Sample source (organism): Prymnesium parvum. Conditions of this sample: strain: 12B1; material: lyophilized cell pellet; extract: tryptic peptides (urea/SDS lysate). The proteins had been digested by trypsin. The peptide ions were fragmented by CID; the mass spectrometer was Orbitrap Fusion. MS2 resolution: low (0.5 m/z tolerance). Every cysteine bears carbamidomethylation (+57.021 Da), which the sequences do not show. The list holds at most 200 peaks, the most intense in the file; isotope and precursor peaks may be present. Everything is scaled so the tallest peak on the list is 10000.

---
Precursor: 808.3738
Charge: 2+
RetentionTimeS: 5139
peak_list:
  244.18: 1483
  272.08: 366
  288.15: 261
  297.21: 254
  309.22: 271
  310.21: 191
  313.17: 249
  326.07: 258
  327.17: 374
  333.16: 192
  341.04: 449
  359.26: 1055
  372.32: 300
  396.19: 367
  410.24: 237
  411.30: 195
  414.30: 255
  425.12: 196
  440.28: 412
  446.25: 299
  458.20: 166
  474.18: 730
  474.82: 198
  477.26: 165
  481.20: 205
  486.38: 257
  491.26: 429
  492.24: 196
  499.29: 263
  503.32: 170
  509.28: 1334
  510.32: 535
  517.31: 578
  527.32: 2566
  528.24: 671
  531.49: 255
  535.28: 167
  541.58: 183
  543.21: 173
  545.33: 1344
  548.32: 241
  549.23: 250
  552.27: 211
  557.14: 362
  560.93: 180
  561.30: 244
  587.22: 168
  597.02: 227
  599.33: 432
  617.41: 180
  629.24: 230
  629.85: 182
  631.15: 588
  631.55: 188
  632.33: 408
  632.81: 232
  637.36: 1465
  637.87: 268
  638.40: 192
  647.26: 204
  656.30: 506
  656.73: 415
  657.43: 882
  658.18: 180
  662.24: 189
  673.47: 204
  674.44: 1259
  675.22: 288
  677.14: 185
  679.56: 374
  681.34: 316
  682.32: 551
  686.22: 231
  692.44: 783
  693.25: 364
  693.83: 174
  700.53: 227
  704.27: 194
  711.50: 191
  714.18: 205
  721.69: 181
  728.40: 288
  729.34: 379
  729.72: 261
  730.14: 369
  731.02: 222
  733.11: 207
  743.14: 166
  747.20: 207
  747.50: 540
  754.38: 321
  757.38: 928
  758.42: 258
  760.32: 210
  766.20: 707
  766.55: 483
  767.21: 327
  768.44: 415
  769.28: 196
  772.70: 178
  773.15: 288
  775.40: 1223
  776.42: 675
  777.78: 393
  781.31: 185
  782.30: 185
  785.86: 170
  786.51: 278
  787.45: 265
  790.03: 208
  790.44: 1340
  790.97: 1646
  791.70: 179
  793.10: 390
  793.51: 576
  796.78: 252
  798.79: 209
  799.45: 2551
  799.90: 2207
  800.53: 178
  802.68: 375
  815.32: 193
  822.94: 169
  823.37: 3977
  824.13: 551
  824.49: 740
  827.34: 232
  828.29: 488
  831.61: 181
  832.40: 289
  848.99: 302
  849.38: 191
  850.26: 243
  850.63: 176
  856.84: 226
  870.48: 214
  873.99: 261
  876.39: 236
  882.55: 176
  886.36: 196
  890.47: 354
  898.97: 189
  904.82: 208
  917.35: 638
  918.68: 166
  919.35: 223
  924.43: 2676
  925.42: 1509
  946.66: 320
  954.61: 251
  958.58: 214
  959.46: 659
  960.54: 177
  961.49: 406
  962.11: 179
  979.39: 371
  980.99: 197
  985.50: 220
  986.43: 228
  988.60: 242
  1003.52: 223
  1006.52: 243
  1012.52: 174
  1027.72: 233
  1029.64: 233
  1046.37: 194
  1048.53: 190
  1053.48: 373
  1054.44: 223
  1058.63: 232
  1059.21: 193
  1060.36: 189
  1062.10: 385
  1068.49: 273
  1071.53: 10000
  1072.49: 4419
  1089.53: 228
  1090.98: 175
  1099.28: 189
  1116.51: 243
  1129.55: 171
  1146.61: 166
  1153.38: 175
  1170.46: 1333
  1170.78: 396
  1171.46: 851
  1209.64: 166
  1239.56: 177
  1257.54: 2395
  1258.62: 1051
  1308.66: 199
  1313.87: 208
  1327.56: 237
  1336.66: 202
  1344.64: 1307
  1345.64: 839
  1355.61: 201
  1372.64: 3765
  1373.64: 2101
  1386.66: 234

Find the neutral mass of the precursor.
1614.733 Da, from (m/z − 1.00728) × 2.

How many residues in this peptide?
15 residues.

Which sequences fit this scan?
TGLSSVFTGEYDDPK
Confidence: 0.99

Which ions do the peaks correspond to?
244.18 = y2 or a3, 359.26 = y3 or b4, 446.25 = b5, 474.18 = y4, 517.31 = a6, 527.32 = b6-H2O, 528.24 = b6-H2O isotope, 545.33 = b6, 637.36 = y5, 674.44 = b7-H2O, 692.44 = b7, 693.25 = b7 isotope, 775.40 = b8-H2O, 776.42 = b8-H2O isotope, 793.51 = b8, 799.45 = parent-H2O^2+, 823.37 = y7, 924.43 = y8, 925.42 = y8 isotope, 961.49 = b10-H2O, 1053.48 = y9-H2O, 1071.53 = y9, 1072.49 = y9 isotope, 1170.46 = y10, 1257.54 = y11 or b12, 1327.56 = y12-NH3, 1344.64 = y12, 1345.64 = y12 isotope, 1372.64 = b13, 1373.64 = b13 isotope

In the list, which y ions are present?
y4, y5, y7, y8, y9, y10 and y12.

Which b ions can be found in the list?
b5, b6, b7, b8 and b13.

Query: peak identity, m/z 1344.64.
Peak m/z 1344.64 -> y12: the last 12 residues (SSVFTGEYDDPK), charge 1+.

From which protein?
Uncharacterized protein (AB1Y20_000745, A0AB34K9J8), residues 54 to 68.